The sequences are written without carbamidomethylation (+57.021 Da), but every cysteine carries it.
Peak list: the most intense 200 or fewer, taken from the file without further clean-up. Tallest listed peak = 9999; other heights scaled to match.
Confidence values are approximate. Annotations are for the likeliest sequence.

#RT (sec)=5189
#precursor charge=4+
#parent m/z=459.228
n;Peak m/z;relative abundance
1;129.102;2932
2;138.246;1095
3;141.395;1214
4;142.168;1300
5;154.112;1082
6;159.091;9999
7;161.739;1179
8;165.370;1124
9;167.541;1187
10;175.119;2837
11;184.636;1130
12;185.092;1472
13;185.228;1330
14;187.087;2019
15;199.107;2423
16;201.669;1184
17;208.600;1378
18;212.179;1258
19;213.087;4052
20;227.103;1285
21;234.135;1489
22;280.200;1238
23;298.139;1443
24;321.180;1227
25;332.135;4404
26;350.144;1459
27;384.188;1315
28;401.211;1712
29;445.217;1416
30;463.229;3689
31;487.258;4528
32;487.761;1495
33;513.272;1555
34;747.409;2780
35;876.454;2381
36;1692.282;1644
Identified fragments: 175.119 = y1+ +R | 401.211 = y3+ +PE | 747.409 = y6+ +AFK | 876.454 = y7+ +E | 487.258 = y8++ +P | 350.144 = b3+ +HPD | 463.229 = b4+ +L | 384.188 = y3-NH3+ | 332.135 = b3-H2O+ | 445.217 = b4-H2O+ | 185.092 = internal-PD-CO | 199.107 = internal-PE-CO | 213.087 = internal-PD | 227.103 = internal-PE | 298.139 = internal-PEA | 159.091 = imm(W) | 487.761 = y8++ 13C
Proposed sequence: HPDLWPDPEAFKPER
Reliability: 0.99
Other candidates: none found
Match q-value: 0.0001 | From protein: Cytochrome P450 3A (LOC115579252, A0A671TVE8) | Taxon: Sparus aurata | Residues whose order the peaks leave open: H1-D3, W5-D7, A10-K12, P13-E14

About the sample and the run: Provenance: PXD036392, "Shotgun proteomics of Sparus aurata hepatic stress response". The specimen is from Sparus aurata. Sample conditions: material: liver; trial: net handling; time: 45 days. The proteins were cleaved with trypsin. The peptides were measured on Q Exactive.